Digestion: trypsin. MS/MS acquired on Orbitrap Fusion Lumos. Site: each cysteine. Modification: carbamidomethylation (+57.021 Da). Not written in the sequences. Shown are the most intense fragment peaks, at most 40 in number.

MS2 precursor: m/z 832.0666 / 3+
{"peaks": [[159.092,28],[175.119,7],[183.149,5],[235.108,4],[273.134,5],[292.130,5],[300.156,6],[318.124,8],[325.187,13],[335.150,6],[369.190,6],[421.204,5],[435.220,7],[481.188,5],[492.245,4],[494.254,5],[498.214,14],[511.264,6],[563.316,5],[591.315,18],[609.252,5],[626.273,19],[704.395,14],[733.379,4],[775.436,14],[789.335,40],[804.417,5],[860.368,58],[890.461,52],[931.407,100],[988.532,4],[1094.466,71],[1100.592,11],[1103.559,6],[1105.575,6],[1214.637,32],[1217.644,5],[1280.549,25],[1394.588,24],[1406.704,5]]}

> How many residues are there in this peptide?
Length: 20 residues.

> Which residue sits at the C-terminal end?
R, that is, arginine.

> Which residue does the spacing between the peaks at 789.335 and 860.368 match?
The peaks are 71.033 apart, matching alanine (A) with residue mass 71.037.

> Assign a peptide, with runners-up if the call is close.
KYEAVLADPLNWYAAYQYCR (confident)

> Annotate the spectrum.
m/z 931.407: y7
m/z 1094.466: y8
m/z 860.368: y6
m/z 890.461: b8
m/z 789.335: y5
m/z 1214.637: b11
m/z 159.092: immonium W
m/z 1280.549: y9
m/z 1394.588: y10
m/z 626.273: y4
m/z 591.315: b5
m/z 498.214: y3
m/z 704.395: b6
m/z 775.436: b7
m/z 325.187: PLN internal
m/z 1100.592: b10
m/z 318.124: y2-NH3
m/z 175.119: y1
m/z 511.264: PLNW internal
m/z 300.156: EAV internal
m/z 335.150: y2
m/z 292.130: YQ internal
m/z 563.316: a5
m/z 481.188: y3-NH3
m/z 494.254: b9++
m/z 421.204: b3
m/z 609.252: y4-NH3
m/z 492.245: b4
m/z 235.108: YA internal

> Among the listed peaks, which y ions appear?
y1, y2, y3, y4, y5, y6, y7, y8, y9 and y10.